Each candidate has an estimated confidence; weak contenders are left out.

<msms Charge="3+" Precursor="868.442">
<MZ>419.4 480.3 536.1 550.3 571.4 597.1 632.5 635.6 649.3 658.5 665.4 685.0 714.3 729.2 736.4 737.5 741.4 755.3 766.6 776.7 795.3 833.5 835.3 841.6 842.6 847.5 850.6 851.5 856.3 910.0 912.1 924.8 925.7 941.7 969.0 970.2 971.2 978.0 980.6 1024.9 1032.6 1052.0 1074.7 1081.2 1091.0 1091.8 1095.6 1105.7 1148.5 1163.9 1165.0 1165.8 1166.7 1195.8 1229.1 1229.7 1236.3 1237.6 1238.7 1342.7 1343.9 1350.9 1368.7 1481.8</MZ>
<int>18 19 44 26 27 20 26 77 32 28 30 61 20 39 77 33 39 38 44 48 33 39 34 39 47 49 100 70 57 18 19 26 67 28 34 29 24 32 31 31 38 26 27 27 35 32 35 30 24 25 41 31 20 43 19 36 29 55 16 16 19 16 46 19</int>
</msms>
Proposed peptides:
  FVEAQH[Carbamidomethyl]SENLGVIAESVSLNFQK (confidence 40%)
  FVE[Carbamidomethyl]AQHSENLGVIAESVSLNFQK (confidence 15%)
  FVEAQHSE[Carbamidomethyl]NLGVIAESVSLNFQK (confidence 10%)
The peaks do not settle the modification site.
Measured neutral mass: 2602.304 Da
Explained peaks (first sequence):
  536.1 y4
  649.3 y5
  736.4 y6
  835.3 y7
  856.3 b7
  550.3 b9^2
  635.6 b11^2
  1368.7 b12
  685.0 b12^2
  1481.8 b13
  741.4 b13^2
  776.7 b14^2
  841.6 b15^2
  978.0 b18^2
  1091.8 b20^2
  1165.0 b21^2
  1229.1 b22^2 or y22^2
  737.5 y6 M+1

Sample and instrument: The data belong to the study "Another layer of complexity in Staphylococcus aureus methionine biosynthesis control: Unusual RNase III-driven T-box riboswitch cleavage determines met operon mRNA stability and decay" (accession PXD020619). The analysed material came from Staphylococcus aureus subsp. aureus str. Newman. Sample details: strain: Newman; material: cells; medium: chemically defined medium without methionine; treatment: methionine addition after methionine deprivation; dose: 10 mM methionine. The digest was prepared with trypsin. Fragments were measured at unit resolution, so match them within 0.5 m/z.